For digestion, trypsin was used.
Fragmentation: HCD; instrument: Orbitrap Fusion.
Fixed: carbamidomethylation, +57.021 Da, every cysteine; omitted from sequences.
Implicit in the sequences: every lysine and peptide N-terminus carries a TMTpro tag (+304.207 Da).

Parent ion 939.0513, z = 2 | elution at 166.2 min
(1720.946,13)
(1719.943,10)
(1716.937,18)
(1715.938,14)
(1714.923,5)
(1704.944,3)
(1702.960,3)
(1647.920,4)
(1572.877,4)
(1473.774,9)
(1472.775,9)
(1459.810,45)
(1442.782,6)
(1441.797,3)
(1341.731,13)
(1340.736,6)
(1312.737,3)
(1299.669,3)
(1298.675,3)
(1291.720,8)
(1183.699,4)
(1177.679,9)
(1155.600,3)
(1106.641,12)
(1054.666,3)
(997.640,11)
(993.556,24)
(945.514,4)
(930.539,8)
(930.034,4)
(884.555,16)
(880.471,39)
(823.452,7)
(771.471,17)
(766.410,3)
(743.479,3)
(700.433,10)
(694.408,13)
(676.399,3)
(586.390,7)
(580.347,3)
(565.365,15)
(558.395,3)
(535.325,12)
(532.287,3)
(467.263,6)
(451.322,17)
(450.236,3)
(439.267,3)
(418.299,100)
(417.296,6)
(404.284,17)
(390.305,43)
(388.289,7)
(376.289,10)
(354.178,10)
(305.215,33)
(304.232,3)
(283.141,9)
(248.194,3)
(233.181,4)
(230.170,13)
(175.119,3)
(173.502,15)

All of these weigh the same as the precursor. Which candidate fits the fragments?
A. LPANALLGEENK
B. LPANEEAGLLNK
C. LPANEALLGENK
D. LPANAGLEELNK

Candidate A.

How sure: 99%
Peak identities:
* 283.141 = int(PAN)
* 305.215 = cleaved tag
* 354.178 = int(PANA)
* 390.305 = a1
* 418.299 = b1
* 451.322 = y1
* 467.263 = int(PANAL)
* 558.395 = a3
* 565.365 = y2
* 580.347 = int(PANALL)
* 586.390 = b3
* 676.399 = y3-H2O
* 694.408 = y3
* 700.433 = b4
* 743.479 = a5
* 771.471 = b5
* 823.452 = y4
* 880.471 = y5
* 884.555 = b6
* 930.539 = parent-NH3 2+
* 993.556 = y6
* 997.640 = b7
* 1054.666 = b8
* 1106.641 = y7
* 1177.679 = y8
* 1183.699 = b9
* 1291.720 = y9
* 1312.737 = b10
* 1441.797 = y11-H2O
* 1442.782 = y11-NH3
* 1459.810 = y11